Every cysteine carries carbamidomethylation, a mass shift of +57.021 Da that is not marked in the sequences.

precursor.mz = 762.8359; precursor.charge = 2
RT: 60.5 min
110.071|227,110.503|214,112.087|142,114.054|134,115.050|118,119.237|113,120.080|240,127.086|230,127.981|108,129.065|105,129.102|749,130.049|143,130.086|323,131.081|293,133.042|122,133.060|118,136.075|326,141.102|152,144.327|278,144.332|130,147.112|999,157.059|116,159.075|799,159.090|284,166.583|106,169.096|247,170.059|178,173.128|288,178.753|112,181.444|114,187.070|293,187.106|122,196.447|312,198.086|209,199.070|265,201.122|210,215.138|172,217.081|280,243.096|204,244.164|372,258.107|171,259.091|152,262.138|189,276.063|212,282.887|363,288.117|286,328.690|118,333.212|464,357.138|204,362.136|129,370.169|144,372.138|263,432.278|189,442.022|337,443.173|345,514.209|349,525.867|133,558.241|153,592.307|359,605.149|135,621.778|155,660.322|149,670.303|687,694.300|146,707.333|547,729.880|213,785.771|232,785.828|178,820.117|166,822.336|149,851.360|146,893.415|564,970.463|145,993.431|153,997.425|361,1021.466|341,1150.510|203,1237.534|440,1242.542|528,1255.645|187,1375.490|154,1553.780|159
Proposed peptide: TGESEQWDCVSVK, secure
Chemical formula: C63H97N17O25S
Theoretical neutral mass: 1523.6562 Da
Precursor mass error: +0.7 ppm
Matched intensity: 35%
Observed mass: 1523.657 Da
Order not fixed by the main ion series: T1-G2, S11-V12
Peak assignments:
147.112: y1
159.075: b2
129.102: y1-18
893.415: y7
707.333: y6
333.212: y3
1237.534: y10
592.307: y5
1021.466: y8
130.086: y1-17
131.081: a2
288.117: b3
159.090: immonium W
357.138: b4-18
1150.510: y9
432.278: y4
133.042: immonium C(cam)

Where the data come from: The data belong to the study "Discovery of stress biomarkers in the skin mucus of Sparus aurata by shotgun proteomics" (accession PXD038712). Material from Sparus aurata was analysed. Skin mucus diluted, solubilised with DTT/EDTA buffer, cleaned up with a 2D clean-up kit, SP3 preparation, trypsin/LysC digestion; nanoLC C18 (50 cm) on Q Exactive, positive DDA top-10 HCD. Sample details: material: skin mucus; treatment: repeated net-handling. Enzyme: trypsin. Spectrometer: Q Exactive.